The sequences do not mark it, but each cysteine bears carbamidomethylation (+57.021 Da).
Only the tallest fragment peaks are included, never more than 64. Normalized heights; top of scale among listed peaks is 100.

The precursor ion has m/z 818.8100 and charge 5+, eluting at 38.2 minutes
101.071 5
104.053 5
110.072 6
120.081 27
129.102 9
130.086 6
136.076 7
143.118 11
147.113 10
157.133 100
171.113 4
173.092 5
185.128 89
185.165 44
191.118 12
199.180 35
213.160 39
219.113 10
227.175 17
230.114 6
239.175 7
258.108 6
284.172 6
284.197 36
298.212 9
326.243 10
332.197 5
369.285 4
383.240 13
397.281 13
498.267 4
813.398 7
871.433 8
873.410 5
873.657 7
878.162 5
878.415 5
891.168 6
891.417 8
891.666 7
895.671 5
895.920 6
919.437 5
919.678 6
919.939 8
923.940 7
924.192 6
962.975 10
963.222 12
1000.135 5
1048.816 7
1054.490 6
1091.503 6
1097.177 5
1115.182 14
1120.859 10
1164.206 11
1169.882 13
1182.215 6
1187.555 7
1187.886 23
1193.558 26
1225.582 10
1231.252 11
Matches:
#1 DPALDSLAYEYEREGLYEQAFQLLRRFVQAEGRR at M+1	outside chance
#2 DPALDSLAYEYEREGLYEQAFQLLRRFVQ[Deamidated]AEGRR	outside chance
#3 DPALDSLAYEYEREGLYEQ[Deamidated]AFQLLRRFVQAEGRR	outside chance
#4 DPALDSLAYEYEREGLYEQAFQ[Deamidated]LLRRFVQAEGRR	outside chance
Ion assignments, taking the likeliest candidate: 101.071 = immonium Q, 120.081 = immonium F, 130.086 = y3^3, 136.076 = immonium Y

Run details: Taxonomy: Homo sapiens. Sample details: material: blood plasma; clinical group: obesity; extract: undepleted plasma digest. Cleavage enzyme: trypsin. The experiment used HCD for fragmentation.